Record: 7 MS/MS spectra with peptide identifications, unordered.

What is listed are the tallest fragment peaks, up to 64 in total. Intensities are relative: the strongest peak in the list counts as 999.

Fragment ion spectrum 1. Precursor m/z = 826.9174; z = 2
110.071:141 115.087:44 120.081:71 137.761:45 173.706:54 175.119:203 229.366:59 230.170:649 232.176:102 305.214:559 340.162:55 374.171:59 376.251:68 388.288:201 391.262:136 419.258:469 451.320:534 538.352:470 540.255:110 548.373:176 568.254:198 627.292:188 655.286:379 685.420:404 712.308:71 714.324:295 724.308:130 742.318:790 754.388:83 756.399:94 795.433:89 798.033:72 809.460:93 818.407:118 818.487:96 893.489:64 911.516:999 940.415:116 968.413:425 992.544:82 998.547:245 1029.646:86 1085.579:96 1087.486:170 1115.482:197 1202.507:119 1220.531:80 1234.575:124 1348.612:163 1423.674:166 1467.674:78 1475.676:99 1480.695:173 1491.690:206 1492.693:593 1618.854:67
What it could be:
#1 [+304.2071]-NC[+45.9877]SSPEFSK[+304.2071] (90%)
Taxon: Mus musculus
Fragment ions:
ion	m/z
y1	451.320
y2	538.352
y3	685.420
y5	911.516
y6	998.547
y7	1085.579
y8	1234.575
b1	419.258
b2	568.254
b3	655.286
b4	742.318
b6	968.413
b7	1115.482
b8	1202.507
b4-H2O	724.308
a1	391.262
a2	540.255
a3	627.292
a4	714.324
a6	940.415
a7	1087.486
p-NH3 2+	818.407
internal PEF	374.171
imm F	120.081
whole tag	305.214

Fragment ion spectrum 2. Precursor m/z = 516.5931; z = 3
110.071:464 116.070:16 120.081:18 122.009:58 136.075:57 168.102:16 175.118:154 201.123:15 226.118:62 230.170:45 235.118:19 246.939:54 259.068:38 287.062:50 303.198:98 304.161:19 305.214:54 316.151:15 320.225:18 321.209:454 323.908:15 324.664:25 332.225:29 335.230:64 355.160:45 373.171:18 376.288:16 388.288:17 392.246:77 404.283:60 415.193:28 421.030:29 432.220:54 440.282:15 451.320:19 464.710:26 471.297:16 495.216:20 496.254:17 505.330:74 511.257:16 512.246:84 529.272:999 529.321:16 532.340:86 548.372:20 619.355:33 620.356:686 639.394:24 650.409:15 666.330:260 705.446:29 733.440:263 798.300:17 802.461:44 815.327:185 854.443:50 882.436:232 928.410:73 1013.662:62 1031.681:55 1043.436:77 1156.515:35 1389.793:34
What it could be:
#1 [+304.2071]-SLDIC[+45.9877]HPQER (90%)
Fragment ions:
ion	m/z
y1	175.118
y2	304.161
y3	432.220
y4	529.272
y5	666.330
y6	815.327
y7	928.410
y7 2+	464.710
y8	1043.436
y9	1156.515
b1	392.246
b2	505.330
b3	620.356
b4	733.440
b5	882.436
y3-NH3	415.193
y4-H2O	511.257
y4-NH3	512.246
y5-H2O 2+	324.664
y6-NH3	798.300
a4	705.446
a5	854.443
internal PQ	226.118
internal HP	235.118
internal C[+45.9877]H-CO	259.068
internal C[+45.9877]H	287.062
internal PQE	355.160
imm H	110.071
whole tag	305.214

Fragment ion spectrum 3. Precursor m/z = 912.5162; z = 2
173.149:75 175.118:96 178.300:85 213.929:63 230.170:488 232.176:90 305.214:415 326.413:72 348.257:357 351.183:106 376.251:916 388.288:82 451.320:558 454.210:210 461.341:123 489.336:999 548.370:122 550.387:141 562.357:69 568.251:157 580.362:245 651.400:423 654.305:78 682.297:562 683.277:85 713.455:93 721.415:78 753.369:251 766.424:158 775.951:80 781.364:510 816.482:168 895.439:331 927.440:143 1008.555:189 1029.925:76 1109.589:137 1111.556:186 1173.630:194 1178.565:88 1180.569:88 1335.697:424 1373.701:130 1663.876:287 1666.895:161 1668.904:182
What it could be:
#1 (tmtpro)-ALPETIEDAEK(tmtpro) (99%)
Modifications: a TMTpro tag on the N-terminus and a TMTpro tag on K11 | Theoretical neutral mass: 1823.0173 Da | Matched intensity: 52% | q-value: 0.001 | Taxon: Mus musculus
Fragment ions:
ion	m/z
y1	451.320
y2	580.362
y3	651.400
y4	766.424
y6	1008.555
y7	1109.589
y9	1335.697
b1	376.251
b2	489.336
b5	816.482
b8	1173.630
b10	1373.701
y2-H2O	562.357
a1	348.257
a2	461.341
whole tag	305.214

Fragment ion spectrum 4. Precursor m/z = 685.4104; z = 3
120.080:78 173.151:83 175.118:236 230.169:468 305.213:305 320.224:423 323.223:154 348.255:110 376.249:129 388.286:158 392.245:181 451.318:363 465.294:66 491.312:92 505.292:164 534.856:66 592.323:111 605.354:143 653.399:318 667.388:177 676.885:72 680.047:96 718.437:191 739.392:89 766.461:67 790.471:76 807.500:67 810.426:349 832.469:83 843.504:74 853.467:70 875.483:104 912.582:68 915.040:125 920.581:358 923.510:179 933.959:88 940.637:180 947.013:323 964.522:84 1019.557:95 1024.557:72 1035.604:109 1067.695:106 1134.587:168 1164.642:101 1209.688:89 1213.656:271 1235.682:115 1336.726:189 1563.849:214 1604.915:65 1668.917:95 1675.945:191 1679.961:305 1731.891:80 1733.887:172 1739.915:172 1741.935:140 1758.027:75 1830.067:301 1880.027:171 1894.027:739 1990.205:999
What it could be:
#1 (tmtpro)-AESFALTM(ox)K(tmtpro)K(tmtpro) (90%)
Modifications: a TMTpro tag on the N-terminus, oxidation on M8, a TMTpro tag on K9 and a TMTpro tag on K10 | Theoretical neutral mass: 2053.2063 Da | Matched intensity: 18% | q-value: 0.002 | Taxon: Mus musculus
Fragment ions:
ion	m/z
y1	451.318
b1	376.249
b2	505.292
b3	592.323
b4	739.392
b5	810.426
b6	923.510
b7	1024.557
y4-CH4SO	1067.695
y8-H2O 2+	766.461
a1	348.255
imm F	120.080
whole tag	305.213

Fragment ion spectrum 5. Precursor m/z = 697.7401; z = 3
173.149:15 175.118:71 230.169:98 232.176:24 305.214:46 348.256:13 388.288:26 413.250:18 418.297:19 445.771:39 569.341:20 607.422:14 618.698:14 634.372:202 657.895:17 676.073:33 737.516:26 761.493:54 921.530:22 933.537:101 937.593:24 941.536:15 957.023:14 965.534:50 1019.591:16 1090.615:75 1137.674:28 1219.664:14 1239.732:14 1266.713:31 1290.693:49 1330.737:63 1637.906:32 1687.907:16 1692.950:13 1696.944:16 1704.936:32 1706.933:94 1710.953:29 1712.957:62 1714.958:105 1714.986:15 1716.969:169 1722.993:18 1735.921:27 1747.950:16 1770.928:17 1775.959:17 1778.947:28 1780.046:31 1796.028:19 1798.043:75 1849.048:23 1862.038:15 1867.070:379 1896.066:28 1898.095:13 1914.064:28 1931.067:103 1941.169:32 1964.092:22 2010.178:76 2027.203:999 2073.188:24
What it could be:
#1 (tmtpro)-K(tmtpro)AEAEEAM(ox)K(tmtpro)R (90%)
Modifications: a TMTpro tag on the N-terminus, a TMTpro tag on K1, oxidation on M8 and a TMTpro tag on K9 | Theoretical neutral mass: 2090.1976 Da | Matched intensity: 12% | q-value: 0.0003 | Taxon: Mus musculus
Fragment ions:
ion	m/z
y1	175.118
y2	607.422
y4 2+	413.250
b1	737.516
b3	937.593
b5	1137.674
b5 2+	569.341
b6	1266.713
y4-CH4SO	761.493
y7-CH4SO	1090.615
y8-CH4SO	1219.664
y9-CH4SO	1290.693
whole tag	305.214

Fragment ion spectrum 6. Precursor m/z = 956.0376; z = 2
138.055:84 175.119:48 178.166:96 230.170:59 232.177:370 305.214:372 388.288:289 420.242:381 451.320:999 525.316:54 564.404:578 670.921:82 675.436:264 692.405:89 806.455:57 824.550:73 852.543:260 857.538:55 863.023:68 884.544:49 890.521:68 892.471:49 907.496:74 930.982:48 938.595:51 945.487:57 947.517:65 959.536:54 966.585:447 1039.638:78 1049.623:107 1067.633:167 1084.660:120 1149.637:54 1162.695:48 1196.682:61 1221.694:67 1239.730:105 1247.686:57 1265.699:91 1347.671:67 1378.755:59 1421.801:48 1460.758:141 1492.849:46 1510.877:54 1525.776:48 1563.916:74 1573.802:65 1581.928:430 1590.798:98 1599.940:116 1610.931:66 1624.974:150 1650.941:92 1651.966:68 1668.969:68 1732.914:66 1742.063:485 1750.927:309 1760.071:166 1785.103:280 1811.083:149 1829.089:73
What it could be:
#1 [+304.2071]-DK[+304.2071]NMTC[+45.9877]IK[+304.2071] (85%)
Taxon: Mus musculus
Fragment ions:
ion	m/z
y1	451.320
y2	564.404
y5	945.487
b1	420.242
b2	852.543
b3	966.585
b6	1347.671
b7	1460.758
a2	824.550
a3	938.595
p-NH3 2+	947.517
whole tag	305.214

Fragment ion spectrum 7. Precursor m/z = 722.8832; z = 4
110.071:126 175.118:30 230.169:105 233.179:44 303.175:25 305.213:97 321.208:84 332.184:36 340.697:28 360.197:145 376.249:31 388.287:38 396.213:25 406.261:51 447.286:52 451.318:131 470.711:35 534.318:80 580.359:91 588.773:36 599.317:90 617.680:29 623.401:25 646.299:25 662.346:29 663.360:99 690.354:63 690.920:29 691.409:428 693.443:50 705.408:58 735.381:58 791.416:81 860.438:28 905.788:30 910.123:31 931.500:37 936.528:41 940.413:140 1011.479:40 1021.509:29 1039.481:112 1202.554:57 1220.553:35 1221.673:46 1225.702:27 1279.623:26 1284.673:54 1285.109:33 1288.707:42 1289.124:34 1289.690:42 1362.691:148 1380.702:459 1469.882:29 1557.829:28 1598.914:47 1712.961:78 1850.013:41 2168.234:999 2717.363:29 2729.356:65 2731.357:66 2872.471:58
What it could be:
#1 [+304.2071]-TQEQC[+45.9877]VHNETK[+304.2071]NELEK[+304.2071] (90%)
Fragment ions:
ion	m/z
y1	451.318
y2	580.359
y3	693.443
y5	936.528
y7	1469.882
y8	1598.914
y9	1712.961
y10	1850.013
b1	406.261
b2	534.318
b3	663.360
b4	791.416
b5	940.413
b6	1039.481
b7 2+	588.773
imm H	110.071
whole tag	305.213

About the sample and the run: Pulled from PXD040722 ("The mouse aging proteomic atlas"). Origin (species): Mus musculus. Enzymatic digestion was performed using trypsin. What were the spectra measured on? Orbitrap Fusion Lumos.